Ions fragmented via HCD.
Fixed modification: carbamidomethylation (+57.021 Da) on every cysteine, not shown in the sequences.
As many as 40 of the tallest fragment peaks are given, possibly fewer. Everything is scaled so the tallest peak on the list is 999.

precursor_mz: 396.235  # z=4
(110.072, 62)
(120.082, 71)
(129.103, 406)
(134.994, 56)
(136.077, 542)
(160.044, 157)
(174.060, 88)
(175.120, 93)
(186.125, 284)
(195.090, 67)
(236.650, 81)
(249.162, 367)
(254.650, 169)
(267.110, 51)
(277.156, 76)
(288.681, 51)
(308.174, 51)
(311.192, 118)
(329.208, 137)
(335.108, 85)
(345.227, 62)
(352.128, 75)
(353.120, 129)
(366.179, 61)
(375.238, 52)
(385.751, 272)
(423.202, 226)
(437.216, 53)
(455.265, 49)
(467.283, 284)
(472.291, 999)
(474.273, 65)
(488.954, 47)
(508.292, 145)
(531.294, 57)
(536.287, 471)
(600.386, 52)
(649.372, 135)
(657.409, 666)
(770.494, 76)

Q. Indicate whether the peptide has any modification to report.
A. No, nothing to report.

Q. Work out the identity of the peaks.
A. y1 (175.120); y3 (375.238); y4 (472.291); y4^2+ (236.650); y5 (600.386); y6 (657.409); y6^2+ (329.208); y7 (770.494); y7^2+ (385.751); y8^2+ (467.283); b3 (366.179); b4 (423.202); b5 (536.287); b6 (649.372); y4-NH3 (455.265); a5 (508.292); internal GK (186.125); internal HG (195.090); internal IY-CO (249.162); internal EH (267.110); internal IY (277.156); internal HGI (308.174); internal EHGI (437.216); imm(H) (110.072); imm(Y) (136.077)

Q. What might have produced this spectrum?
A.
- VEHGIIYIGKPSLR	high

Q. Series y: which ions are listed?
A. y1, y3, y4, y5, y6, y7 and y8.

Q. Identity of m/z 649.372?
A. Ion b6 is the peak at m/z 649.372: the first 6 residues (VEHGII), charge 1+.